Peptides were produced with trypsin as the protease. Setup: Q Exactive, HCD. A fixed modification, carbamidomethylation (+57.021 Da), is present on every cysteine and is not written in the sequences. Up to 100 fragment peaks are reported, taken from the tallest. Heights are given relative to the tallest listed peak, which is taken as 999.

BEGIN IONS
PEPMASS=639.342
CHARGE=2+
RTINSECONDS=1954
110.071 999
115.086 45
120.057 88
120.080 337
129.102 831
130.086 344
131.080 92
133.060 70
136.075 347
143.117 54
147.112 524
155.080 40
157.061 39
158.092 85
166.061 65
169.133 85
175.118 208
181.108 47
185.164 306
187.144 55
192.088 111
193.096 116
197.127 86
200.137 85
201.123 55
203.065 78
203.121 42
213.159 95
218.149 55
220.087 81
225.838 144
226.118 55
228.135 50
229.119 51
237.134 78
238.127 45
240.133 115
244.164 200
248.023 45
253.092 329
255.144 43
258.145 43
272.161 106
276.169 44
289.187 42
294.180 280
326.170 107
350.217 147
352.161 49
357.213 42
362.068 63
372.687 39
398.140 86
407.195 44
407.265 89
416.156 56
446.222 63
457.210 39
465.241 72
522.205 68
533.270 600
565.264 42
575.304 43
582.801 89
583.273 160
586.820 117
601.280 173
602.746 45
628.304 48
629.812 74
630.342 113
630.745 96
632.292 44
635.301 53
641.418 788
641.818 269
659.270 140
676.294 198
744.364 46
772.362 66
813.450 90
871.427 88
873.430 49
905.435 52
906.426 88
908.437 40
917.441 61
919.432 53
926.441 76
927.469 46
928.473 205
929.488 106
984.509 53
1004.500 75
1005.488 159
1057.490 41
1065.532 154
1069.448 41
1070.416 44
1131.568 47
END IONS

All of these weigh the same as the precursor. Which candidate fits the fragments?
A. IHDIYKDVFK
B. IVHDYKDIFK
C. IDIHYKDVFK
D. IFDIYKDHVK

Choice B, IVHDYKDIFK.

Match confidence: 90%
Ions assigned: y1 at 147.11 | y2 at 294.18 | y3 at 407.27 | y6 at 813.45 | y7 at 928.47 | y8 at 1065.53 | y8 2+ at 533.27 | y9 2+ at 582.80 | b2 at 213.16 | b3 at 350.22 | b4 at 465.24 | b5 at 628.30 | b7 at 871.43 | b8 at 984.51 | b9 at 1131.57 | y1-H2O at 129.10 | y1-NH3 at 130.09 | y2-H2O at 276.17 | a2 at 185.16 | p-H2O 2+ at 630.34 | int. VHD at 352.16 | int. KDI at 357.21 | int. HDY at 416.16 | imm H at 110.07 | imm F at 120.08 | imm Y at 136.08